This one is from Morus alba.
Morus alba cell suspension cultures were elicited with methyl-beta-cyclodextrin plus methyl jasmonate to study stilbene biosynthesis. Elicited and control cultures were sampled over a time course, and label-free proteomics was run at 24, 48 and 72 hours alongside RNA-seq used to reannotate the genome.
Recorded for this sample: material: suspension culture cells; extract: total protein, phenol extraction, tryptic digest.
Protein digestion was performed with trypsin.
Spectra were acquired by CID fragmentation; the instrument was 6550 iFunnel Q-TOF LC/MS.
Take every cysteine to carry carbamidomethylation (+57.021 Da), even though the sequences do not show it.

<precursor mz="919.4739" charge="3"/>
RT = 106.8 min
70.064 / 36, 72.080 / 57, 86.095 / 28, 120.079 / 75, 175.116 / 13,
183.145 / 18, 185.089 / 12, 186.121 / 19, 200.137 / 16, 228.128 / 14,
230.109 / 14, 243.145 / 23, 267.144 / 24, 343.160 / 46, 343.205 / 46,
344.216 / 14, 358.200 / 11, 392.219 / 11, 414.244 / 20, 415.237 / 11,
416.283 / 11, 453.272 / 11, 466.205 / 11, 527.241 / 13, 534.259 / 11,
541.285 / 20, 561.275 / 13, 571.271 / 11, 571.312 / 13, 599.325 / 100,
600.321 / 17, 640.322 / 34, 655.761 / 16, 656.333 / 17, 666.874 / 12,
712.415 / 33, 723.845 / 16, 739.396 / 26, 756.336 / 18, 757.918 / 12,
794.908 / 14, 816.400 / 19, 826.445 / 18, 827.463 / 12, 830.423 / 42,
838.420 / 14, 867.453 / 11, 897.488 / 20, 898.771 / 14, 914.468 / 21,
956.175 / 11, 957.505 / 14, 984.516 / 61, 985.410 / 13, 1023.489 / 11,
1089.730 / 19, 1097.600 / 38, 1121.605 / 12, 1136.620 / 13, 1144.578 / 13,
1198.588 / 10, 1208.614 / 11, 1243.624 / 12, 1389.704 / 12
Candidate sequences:
  AGVDPSLVQEVFFGNVLSANLGQAPAR (prob. 90%)
Mods: none
Elemental formula: C123H194N34O38
Monoisotopic mass: 2755.4293 Da
Precursor error: -10.7 ppm
Explained intensity: 53%
Observed mass: 2755.400 Da
Annotation: 70.064 (Imm-P); 72.080 (Imm-V); 86.095 (Imm-L/I); 120.079 (Imm-F); 175.116 (y1); 200.137 (a3); 343.160 (b4); 343.205 (y3); 414.244 (y4); 466.205 (internal-FFGN); 527.241 (b6); 599.325 (y6); 640.322 (b7); 712.415 (y7); 739.396 (b8); 757.918 (y15(2+)); 826.445 (y8); 867.453 (b9); 897.488 (y9); 984.516 (y10); 1097.600 (y11); 1389.704 (b13)